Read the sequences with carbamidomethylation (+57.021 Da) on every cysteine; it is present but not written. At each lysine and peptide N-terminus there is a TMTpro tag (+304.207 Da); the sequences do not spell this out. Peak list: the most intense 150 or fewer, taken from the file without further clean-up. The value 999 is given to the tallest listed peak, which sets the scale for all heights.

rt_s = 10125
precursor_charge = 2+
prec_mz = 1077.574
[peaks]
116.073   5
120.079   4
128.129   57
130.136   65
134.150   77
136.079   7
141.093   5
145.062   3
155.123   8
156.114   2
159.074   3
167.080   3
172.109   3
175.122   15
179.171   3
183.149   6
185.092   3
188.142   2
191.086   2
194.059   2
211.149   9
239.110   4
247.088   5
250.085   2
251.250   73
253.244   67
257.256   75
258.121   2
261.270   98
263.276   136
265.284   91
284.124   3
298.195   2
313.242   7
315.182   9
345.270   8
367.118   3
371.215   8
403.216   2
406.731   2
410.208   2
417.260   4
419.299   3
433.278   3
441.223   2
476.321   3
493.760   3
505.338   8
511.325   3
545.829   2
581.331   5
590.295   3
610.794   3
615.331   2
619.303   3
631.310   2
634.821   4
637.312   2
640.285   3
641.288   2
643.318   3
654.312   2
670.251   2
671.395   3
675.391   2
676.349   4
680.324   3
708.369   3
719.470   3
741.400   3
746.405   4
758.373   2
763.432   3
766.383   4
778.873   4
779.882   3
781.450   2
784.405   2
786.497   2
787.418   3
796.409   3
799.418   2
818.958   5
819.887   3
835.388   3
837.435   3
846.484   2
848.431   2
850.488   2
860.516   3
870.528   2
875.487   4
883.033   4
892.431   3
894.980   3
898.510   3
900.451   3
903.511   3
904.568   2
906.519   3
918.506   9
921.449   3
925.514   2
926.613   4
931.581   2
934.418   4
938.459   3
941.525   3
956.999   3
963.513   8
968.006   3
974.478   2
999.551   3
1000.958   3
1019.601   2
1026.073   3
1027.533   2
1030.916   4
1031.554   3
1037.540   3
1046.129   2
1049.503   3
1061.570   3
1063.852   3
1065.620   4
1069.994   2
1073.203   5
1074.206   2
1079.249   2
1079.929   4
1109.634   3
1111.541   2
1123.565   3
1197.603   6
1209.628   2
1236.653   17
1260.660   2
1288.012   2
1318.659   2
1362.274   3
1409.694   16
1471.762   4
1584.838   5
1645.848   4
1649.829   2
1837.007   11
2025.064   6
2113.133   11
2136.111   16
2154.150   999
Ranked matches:
1. LSTEDCLIPLFSDALR - 0.60
Neutral mass: 2153.133 Da
Peak labels:
2154.15	prec
134.15	reporter
130.14	reporter
128.13	reporter
1236.65	b8
175.12	y1
918.51	y8
505.34	b2
120.08	F immonium
766.38	y13-NH3²⁺
708.37	y6
1123.57	b7
1649.83	y14

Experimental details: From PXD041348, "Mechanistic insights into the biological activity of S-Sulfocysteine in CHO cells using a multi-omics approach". The specimen is from Cricetulus griseus. The digestion used trypsin. The peptides were measured on timsTOF Pro.